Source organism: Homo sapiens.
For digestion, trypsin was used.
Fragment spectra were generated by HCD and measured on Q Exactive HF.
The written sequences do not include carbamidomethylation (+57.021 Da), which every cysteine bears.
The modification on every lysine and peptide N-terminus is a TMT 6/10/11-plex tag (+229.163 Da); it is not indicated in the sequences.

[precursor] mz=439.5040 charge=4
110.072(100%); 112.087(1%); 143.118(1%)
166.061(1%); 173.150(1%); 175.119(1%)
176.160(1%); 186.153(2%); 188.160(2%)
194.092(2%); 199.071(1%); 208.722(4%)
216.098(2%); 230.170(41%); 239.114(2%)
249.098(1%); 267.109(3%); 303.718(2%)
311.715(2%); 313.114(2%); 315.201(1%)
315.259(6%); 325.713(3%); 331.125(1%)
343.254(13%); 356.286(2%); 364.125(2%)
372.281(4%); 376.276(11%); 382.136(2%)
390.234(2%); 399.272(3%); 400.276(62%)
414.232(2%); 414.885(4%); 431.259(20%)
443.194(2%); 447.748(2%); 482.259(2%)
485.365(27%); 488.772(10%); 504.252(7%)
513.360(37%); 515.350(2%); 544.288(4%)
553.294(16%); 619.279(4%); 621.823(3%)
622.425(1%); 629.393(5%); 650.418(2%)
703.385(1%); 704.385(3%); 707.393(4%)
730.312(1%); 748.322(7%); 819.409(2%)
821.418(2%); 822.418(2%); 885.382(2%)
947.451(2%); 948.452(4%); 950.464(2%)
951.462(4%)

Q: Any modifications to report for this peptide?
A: No, there is none to report.

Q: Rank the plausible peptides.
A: LGIHEDSQNRK
Reliability: 99%

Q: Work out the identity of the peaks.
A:
110.072 immonium H
112.087 immonium R-NH3
216.098 int SQ
230.170 whole tag
239.114 int HE-CO
249.098 int HE-H2O
267.109 int HE
313.114 int DSQ-H2O
315.201 y3-NH3++
315.259 a1
325.713 b4++
331.125 int DSQ
343.254 b1
364.125 int HED-H2O
372.281 a2
376.276 y1
382.136 int HED
390.234 b5++
400.276 b2
414.885 y8+++
431.259 y5++
447.748 b6++
482.259 b7-H2O++
485.365 a3
488.772 y6++
513.360 b3
515.350 y2-NH3
544.288 y7-H2O++
553.294 y7++
621.823 y8++
622.425 a4
629.393 y3-NH3
650.418 b4

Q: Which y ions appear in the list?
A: y1, y5, y6, y7 and y8.

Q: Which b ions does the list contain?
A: b1, b2, b3, b4, b5 and b6.